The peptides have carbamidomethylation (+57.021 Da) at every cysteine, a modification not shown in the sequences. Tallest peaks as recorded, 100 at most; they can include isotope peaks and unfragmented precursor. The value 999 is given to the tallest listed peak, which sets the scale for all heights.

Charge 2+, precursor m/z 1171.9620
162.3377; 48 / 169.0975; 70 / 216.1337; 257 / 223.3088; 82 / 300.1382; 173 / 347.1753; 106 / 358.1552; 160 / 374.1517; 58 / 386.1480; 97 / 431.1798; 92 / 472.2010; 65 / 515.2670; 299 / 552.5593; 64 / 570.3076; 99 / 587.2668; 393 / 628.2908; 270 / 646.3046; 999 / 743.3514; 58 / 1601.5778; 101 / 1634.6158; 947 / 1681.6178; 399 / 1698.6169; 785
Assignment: SKMPAMPPGGGGM[Oxidation]GGGMGGMGGMGME
Probability correct: 15%
Also possible: SKMPAMPPGGGGMGGGMGGMGGM[Oxidation]GME (prob. 10%); SKMPAMPPGGGGMGGGMGGM[Oxidation]GGMGME (prob. 10%); SKMPAMPPGGGGMGGGM[Oxidation]GGMGGMGME (prob. 10%)
These differ only in where the modification sits.
Precursor neutral mass: 2341.909 Da
Explained peaks (best match):
m/z 216.1337: b(2)
m/z 300.1382: internal-MPA
m/z 347.1753: b(3)
m/z 431.1798: internal-MPAM
m/z 515.2670: b(5)
m/z 628.2908: b(6)-H2O
m/z 646.3046: b(6)
m/z 743.3514: b(7)

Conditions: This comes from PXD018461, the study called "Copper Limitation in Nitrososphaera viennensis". The sample material stems from Nitrososphaera viennensis EN76. Experimental condition: strain: EN76; material: cells; treatment: copper limitation (TETA chelator); time: 13 days; extract: TRIzol protein extract. Proteins were cut into peptides with trypsin. Run on Q Exactive Plus. The peak lists were processed by MaxQuant, which moves fragments of known charge to their 1+ m/z.